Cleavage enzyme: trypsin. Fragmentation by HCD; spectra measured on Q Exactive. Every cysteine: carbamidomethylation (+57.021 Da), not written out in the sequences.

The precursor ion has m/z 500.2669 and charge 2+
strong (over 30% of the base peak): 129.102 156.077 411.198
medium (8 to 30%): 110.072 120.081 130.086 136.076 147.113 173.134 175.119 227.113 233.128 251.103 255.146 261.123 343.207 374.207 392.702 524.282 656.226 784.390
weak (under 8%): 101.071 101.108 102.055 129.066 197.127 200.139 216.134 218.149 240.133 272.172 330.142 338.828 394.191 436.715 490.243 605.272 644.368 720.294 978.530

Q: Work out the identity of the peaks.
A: y1 = 156.077, y2 = 227.113, y4 = 411.198, y5 = 524.282, y7 = 784.390, y7 2+ = 392.702, b2 = 216.134, a1 = 101.108, int PYL = 374.207, H immonium = 110.072, Y immonium = 136.076

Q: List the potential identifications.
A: KSPYLPSAH
Match confidence: 99%

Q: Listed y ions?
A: y1, y2, y4, y5 and y7.

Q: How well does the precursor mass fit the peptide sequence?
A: Theoretical m/z 500.2665; mass error +0.7 ppm.

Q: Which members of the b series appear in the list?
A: b2.